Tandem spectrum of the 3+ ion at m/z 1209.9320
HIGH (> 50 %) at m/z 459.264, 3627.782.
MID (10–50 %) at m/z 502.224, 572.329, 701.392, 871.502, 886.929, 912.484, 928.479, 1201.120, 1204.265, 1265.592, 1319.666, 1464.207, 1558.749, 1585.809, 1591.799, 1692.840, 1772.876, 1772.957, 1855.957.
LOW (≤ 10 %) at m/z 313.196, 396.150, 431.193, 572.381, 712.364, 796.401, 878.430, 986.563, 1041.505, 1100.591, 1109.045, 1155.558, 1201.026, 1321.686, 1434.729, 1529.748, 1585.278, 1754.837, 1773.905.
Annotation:
b4 431.19
y4 459.26
b5 502.22
y6 701.39
b7 712.36
y15²⁺ 796.40
y8 871.50
b9 912.48
y17²⁺ 928.48
b10 1041.51
y20²⁺ 1109.05
parent-NH3³⁺ 1204.27
b14 1558.75
y15 1591.80
y16 1692.84
b16-H2O 1754.84
b16 1772.88
parent 3627.78
Peptide call: QSQSAPLTVEEQIM[Oxidation]TIYTGTNGYLDGLEIGQVR
Match probability: 90%
Competing matches: -
Molecular formula: C156H251N41O56S; Calculated monoisotopic mass: 3626.7774 Da; Error: -0.9 ppm; Bonds covered: 13 of 32; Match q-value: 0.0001; Protein match: ATP synthase subunit alpha, chloroplastic (atpA, P56757); Stretches of unproven order: Q1-S4, P6-L7, T8-V9, E11-I13, T15-I16, G19-D25, G26-L27, E28-I29, G30-R33

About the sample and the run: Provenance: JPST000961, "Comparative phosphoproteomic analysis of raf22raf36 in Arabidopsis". The origin of the sample is Arabidopsis thaliana. Digestion: trypsin. For these measurements the instrument was TripleTOF 5600.